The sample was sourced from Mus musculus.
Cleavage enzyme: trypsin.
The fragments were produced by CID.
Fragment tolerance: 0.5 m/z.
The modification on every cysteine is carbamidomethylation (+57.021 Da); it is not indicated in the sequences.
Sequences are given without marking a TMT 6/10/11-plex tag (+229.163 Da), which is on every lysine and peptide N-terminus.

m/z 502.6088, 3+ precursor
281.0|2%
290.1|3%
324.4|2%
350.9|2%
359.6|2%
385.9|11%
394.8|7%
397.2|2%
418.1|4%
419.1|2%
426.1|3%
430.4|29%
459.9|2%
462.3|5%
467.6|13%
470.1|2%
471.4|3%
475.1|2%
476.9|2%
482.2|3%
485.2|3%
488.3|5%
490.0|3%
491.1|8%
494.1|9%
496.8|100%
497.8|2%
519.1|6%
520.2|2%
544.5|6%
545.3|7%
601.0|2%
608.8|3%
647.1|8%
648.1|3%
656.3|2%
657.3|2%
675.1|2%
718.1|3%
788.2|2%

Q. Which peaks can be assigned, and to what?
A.
  290.1 y2
  385.9 b6-H2O++
  394.8 b6++
  418.1 y3
  430.4 b7++
  459.9 y8++
  494.1 b8++
  496.8 parent-H2O+++
  519.1 y4
  520.2 y4 M+1
  608.8 b10++
  647.1 y5
  648.1 y5 M+1
  718.1 y6

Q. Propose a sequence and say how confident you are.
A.
1. TGSISLAQTQDR: 99%

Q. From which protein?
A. Pyruvate dehydrogenase phosphatase regulatory subunit, mitochondrial (Pdpr, Q7TSQ8), residues 124 to 135.

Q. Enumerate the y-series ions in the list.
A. y2, y3, y4, y5, y6 and y8.